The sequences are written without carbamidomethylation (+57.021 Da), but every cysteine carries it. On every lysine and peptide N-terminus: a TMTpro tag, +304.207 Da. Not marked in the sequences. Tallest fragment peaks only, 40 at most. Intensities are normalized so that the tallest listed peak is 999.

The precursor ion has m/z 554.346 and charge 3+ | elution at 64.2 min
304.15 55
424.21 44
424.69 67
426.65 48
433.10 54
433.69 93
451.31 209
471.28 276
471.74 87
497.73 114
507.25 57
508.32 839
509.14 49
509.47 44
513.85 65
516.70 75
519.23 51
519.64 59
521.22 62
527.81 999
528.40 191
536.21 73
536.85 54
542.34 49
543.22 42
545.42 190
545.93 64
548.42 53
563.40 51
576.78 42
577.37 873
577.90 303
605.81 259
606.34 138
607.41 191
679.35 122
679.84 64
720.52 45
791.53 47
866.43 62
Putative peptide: HEVTVALVGK
Estimated confidence: confident, 99%
Close rivals: none
Mods: only the fixed ones
Intensity explained: 62%
Backbone bonds with an ion: 6 of 9
Measured neutral mass: 1660.016 Da
Order not fixed by the main ion series: H1-E2, V3-V5
Annotation:
451.31,y1
471.28,b6^2
508.32,y2
509.14,y2 M+1
527.81,b7^2
545.93,y8^2
577.37,b8^2
605.81,b9^2
607.41,y3
720.52,y4
791.53,y5

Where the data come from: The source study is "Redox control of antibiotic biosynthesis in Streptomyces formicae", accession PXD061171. This one is from Streptomyces formicae. The sample: material: whole-cell biomass; medium: SFM agar; time: 5 days growth. Proteins were proteolysed with trypsin. Acquisition details: instrument Orbitrap Eclipse, fragmentation CID. Fragment masses are of low resolution, good to about 0.5 m/z.